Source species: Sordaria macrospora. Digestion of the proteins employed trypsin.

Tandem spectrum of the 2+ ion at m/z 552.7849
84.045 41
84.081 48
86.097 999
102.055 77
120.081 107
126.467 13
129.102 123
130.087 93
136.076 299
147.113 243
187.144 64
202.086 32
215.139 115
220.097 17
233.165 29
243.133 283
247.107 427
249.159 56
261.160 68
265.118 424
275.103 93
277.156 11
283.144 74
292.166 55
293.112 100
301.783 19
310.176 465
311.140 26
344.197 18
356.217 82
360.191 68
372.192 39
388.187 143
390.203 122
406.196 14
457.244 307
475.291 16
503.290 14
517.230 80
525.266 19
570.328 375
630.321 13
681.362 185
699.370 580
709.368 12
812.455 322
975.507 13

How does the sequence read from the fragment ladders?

The precursor at m/z 552.7849 with charge 2+ has a neutral mass of 1103.555 Da.

y-ion ladder, read starting at the C-terminus, from H2O plus a proton (19.018):
y1 147.113: +128.095 = K
y2 310.176: +163.063 = Y
y3 457.244: +147.068 = F
y4 570.328: +113.084 = L/I
y5 699.370: +129.042 = E
y6 812.455: +113.085 = L/I
The last y ion falls 292.11 short of MH+, which corresponds to a gap, perhaps E + Y

b series, N-terminal residue first, counted from a proton (1.007):
b2 293.112: +292.105 = a gap, perhaps E + Y
b3 406.196: +113.084 = L/I

Sequence with mass gaps: [gap 292.105]LELFYK. I and L are not distinguished.

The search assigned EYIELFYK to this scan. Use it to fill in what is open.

292.105: EY, 292.106 by calculation
Calculated mass 1103.554 Da; observed 1103.555 Da.

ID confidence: near certain
Explained peaks: 86.10 -> immonium L/I, 699.37 -> y5+, 310.18 -> y2+, 265.12 -> a2+, 570.33 -> y4+, 812.46 -> y6+, 457.24 -> y3+, 136.08 -> immonium Y, 243.13 -> int. IE, 147.11 -> y1+, 681.36 -> y5-H2O+, 388.19 -> b3-H2O+, 129.10 -> y1-H2O+, 390.20 -> int. ELF, 215.14 -> int. IE-CO, 120.08 -> immonium F, 293.11 -> b2+, 275.10 -> b2-H2O+, 130.09 -> y1-NH3+, 356.22 -> int. IEL, 517.23 -> b4-H2O+, 102.06 -> a1+, 283.14 -> int. FY-CO, 261.16 -> int. LF, 292.17 -> y2-H2O+, 84.08 -> immonium K-NH3, 84.05 -> immonium E-H2O, 372.19 -> int. ELF-H2O, 233.17 -> int. LF-CO, 311.14 -> int. FY, 406.20 -> b3+, 277.16 -> y4-NH3++